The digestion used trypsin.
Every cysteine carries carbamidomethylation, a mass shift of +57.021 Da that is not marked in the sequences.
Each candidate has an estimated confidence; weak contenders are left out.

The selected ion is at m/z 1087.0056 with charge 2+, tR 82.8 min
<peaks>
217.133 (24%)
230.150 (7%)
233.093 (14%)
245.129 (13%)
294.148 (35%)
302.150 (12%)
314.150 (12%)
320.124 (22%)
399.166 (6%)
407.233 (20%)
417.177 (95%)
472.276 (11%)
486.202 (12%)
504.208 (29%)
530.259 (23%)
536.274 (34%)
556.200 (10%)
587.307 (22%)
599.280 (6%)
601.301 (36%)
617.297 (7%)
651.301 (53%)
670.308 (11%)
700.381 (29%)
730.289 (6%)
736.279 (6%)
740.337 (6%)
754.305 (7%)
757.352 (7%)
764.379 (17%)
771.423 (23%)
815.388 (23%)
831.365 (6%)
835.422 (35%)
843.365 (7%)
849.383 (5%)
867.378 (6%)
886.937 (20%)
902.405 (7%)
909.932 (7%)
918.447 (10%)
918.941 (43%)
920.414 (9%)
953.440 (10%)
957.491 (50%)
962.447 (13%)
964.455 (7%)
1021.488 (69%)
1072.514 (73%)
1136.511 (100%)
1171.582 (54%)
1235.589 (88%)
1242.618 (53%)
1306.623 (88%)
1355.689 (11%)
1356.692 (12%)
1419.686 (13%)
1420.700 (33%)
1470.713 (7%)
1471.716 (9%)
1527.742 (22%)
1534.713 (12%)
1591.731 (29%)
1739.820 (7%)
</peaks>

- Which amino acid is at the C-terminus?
  K (lysine).

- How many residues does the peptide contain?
  20 residues in total.

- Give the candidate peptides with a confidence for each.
  YSSPFGDLAVDGEAIDELM(ox)K
ID confidence: very high

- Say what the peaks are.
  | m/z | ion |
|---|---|
| 217.133 | int PF-CO |
| 230.150 | y2-CH4SO |
| 233.093 | b2-H2O |
| 245.129 | int PF |
| 294.148 | y2 |
| 302.150 | int PFG |
| 320.124 | b3-H2O |
| 407.233 | y3 |
| 417.177 | b4-H2O |
| 472.276 | y4-CH4SO |
| 530.259 | int PFGDL |
| 536.274 | y4 |
| 601.301 | int PFGDLA |
| 651.301 | y5 |
| 736.279 | b7-H2O |
| 754.305 | b7 |
| 764.379 | y6 |
| 771.423 | y7-CH4SO |
| 835.422 | y7 |
| 849.383 | b8-H2O |
| 867.378 | b8 |
| 909.932 | y17-NH3^2+ |
| 918.447 | y17^2+ |
| 920.414 | b9-H2O |
| 953.440 | y18-NH3^2+ |
| 957.491 | y9-CH4SO |
| 964.455 | y8 |
| 1021.488 | y9 |
| 1072.514 | y10-CH4SO |
| 1136.511 | y10 |
| 1171.582 | y11-CH4SO |
| 1235.589 | y11 |
| 1242.618 | y12-CH4SO |
| 1306.623 | y12 |
| 1419.686 | y13 |
| 1534.713 | y14 |
| 1591.731 | y15 |

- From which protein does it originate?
  MEMO1 protein (SMACR_07390, A0A8S8ZME7), residues 103 to 122.